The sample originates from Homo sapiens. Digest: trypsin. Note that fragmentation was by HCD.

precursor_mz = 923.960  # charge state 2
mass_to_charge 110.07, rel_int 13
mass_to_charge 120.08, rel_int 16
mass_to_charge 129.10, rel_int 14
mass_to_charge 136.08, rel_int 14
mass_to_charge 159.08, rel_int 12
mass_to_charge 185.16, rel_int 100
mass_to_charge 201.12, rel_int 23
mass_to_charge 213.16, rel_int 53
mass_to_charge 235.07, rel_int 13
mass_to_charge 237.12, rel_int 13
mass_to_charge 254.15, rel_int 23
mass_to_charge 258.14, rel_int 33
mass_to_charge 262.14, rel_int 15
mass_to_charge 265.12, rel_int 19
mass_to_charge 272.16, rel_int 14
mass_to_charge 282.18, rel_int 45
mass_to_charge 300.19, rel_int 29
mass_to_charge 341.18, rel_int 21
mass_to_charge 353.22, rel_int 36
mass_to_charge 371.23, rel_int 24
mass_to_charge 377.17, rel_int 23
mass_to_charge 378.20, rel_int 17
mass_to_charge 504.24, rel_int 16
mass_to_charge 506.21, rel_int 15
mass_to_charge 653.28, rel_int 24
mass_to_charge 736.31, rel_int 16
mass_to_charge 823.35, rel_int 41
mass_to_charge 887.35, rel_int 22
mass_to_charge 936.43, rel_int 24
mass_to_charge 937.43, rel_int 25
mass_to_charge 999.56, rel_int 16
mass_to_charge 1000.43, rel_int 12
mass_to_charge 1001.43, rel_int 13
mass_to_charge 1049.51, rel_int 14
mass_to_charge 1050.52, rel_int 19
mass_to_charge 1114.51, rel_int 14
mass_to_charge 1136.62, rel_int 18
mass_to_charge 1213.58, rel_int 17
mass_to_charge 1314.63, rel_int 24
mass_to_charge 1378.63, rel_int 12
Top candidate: VISAVTYIISM[Oxidation]FEDDK 99%
Theoretical neutral mass: 1845.9070 Da | Matched intensity: 81% | Taxon: Homo sapiens | Stretches of unproven order: V1-I2, V5-I8, S10-M11, D15-K16
Fragment assignments: 120.08 (immonium F) | 129.10 (y1-18) | 136.08 (immonium Y) | 159.08 (internal-SA) | 185.16 (a2) | 201.12 (internal-IS) | 213.16 (b2) | 235.07 (internal-SM[Oxidation]) | 237.12 (internal-TY-28) | 254.15 (internal-ISA-18) | 258.14 (internal-SAV) | 262.14 (y2) | 265.12 (internal-TY) | 272.16 (internal-ISA) | 282.18 (b3-18) | 300.19 (b3) | 353.22 (b4-18) | 371.23 (b4) | 377.17 (y3) | 378.20 (internal-TYI) | 506.21 (y4) | 653.28 (y5) | 736.31 (y6-64) | 823.35 (y7-64) | 887.35 (y7) | 936.43 (y8-64) | 937.43 (y8-64 13C) | 1000.43 (y8) | 1001.43 (y8 13C) | 1049.51 (y9-64)